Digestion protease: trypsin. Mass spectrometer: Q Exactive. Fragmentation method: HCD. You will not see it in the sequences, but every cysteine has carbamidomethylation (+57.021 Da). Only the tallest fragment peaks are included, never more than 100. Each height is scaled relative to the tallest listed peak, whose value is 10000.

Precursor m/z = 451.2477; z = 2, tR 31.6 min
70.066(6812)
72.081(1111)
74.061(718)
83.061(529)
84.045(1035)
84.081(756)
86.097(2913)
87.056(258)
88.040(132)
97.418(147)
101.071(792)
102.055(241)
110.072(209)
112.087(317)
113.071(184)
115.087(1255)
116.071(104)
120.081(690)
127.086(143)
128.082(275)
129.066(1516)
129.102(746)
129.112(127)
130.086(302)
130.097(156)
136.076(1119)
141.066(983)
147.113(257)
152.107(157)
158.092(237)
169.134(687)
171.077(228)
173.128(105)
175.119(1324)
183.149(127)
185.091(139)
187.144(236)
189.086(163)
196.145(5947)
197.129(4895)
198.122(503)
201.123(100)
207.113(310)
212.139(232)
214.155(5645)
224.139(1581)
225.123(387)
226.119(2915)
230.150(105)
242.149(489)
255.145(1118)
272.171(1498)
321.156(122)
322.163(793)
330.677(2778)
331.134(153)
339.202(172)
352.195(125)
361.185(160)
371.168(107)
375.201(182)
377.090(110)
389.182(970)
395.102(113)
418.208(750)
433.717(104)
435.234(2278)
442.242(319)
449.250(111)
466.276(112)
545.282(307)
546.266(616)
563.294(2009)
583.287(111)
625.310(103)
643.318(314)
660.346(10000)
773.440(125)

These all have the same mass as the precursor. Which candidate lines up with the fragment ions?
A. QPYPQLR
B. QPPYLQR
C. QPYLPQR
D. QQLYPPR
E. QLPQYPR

Which one? E, QLPQYPR.

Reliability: high, 99%
Marked peaks: 175.119 is y1, 272.171 is y2, 435.234 is y3, 563.294 is y4, 660.346 is y5, 330.677 is y5++, 242.149 is b2, 339.202 is b3, 158.092 is y1-NH3, 255.145 is y2-NH3, 418.208 is y3-NH3, 545.282 is y4-H2O, 546.266 is y4-NH3, 643.318 is y5-NH3, 322.163 is y5-NH3++, 224.139 is b2-H2O, 225.123 is b2-NH3, 449.250 is b4-H2O, 101.071 is a1, 214.155 is a2, 442.242 is precursor-H2O++, 198.122 is int PQ-CO, 226.119 is int PQ, 389.182 is int PQY, 70.066 is imm P, 84.045 is imm Q-NH3, 86.097 is imm L/I, 112.087 is imm R-NH3, 136.076 is imm Y